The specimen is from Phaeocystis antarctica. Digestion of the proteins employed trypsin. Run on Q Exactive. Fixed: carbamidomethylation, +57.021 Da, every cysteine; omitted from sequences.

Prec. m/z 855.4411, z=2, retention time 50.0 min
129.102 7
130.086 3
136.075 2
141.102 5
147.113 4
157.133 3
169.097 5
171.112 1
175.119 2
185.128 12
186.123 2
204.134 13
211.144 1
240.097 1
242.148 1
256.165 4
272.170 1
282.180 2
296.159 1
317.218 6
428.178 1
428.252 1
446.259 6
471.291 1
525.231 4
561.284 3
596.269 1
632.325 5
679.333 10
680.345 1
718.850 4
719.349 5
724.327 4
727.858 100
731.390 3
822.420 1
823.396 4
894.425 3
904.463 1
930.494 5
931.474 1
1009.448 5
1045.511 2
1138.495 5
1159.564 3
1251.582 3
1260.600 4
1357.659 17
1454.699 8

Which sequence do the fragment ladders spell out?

The precursor's neutral mass is 1708.868 Da, given m/z 855.4411 and charge 2+.

The y series goes from the C-terminus, and its starting value is water plus a proton (19.018):
y1 147.113: +128.095 = K
y2 204.134: +57.021 = G
y3 317.218: +113.084 = L/I
y4 446.259: +129.041 = E
y5 561.284: +115.025 = D
y6 632.325: +71.041 = A
y7 731.390: +99.065 = V
y9 930.494: +199.104 = a gap (could be A + Q, in either order)
y10 1045.511: +115.017 = D
y11 1159.564: +114.053 = N
y12 1260.600: +101.036 = T
y13 1357.659: +97.059 = P
y14 1454.699: +97.040 = P
Beyond the last y ion, up to the whole peptide (MH+): 255.18 = a gap (could be R + V, in either order)

The b ladder begins at 1.007 (a proton) and is read from the N-terminus:
b2 185.128: +184.121 = a gap (could be A + L/I, in either order)
b3 256.165: +71.037 = A

What the steps support is <184.121>APPTND<199.104>VADELGK; they leave the rest open. Mass does not tell L from I, so L stands for either.

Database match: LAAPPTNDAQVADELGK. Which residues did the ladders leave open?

LA accounts for the 184.121 gap (calc. 184.121).
AQ accounts for the 199.104 gap (calc. 199.096).
Calculated mass 1708.863 Da; observed 1708.868 Da.

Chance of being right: 99%
Ions assigned:
y1: 147.113
y2: 204.134
y3: 317.218
y4: 446.259
y5: 561.284
y6: 632.325
y7: 731.390
y9: 930.494
y10: 1045.511
y11: 1159.564
y12: 1260.600
y13: 1357.659
y13++: 679.333
y14: 1454.699
y14++: 727.858
b2: 185.128
b3: 256.165
y1-H2O: 129.102
y1-NH3: 130.086
y2-H2O: 186.123
y4-H2O: 428.252
y14-H2O++: 718.850
y14-NH3++: 719.349
a2: 157.133
internal-AP-CO: 141.102
internal-AP: 169.097
internal-VA: 171.112
internal-PPT: 296.159
internal-PTND: 428.178
internal-PPTND: 525.231
internal-PPTNDA: 596.269